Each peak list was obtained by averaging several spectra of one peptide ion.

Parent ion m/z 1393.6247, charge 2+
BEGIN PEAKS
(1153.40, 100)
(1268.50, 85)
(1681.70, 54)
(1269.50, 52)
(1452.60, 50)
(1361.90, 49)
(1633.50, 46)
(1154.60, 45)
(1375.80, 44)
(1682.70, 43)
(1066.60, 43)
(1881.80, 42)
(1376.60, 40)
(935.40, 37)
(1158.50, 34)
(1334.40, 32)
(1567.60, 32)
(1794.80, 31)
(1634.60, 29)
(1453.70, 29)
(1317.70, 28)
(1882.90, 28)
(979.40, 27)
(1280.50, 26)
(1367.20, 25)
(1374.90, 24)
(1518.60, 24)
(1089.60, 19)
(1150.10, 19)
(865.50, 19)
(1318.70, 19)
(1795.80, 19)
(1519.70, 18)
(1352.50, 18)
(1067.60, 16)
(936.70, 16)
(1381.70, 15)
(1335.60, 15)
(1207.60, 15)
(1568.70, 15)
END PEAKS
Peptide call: LLEDGDDFSLNDALDSSNSM(ox)QTVQR
P(correct): 0.99
Runners-up: n/a
PTMs: oxidation on M20
Formula: C113H180N32O48S
Intensity explained: 68%
Source protein: Keratin, type I cytoskeletal 18 (Krt18, Q5BJY9)
Location: 376-400
Taxon: Rattus norvegicus
Stretches of unproven order: E3-D4, G5-F8, S19-R25
Marked peaks: y10 = 1153.40 | y11 = 1268.50 | y15 = 1681.70 | y11 iso1 = 1269.50 | y13 = 1452.60 | y10 iso1 = 1154.60 | y15 iso1 = 1682.70 | y9 = 1066.60 | y17 = 1881.80 | y21(2+) = 1158.50 | b12 = 1334.40 | y14 = 1567.60 | y16 = 1794.80 | y13 iso1 = 1453.70 | y17 iso1 = 1882.90 | y8 = 979.40 | y23(2+) = 1280.50 | b14 = 1518.60 | y7 = 865.50 | y16 iso1 = 1795.80 | b14 iso1 = 1519.70 | y9 iso1 = 1067.60 | y12 = 1381.70 | b12 iso1 = 1335.60 | y14 iso1 = 1568.70

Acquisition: The sample analysed here came from Rattus norvegicus. Fragmentation mode: CID. Expect fragment mass errors of up to 0.5 m/z.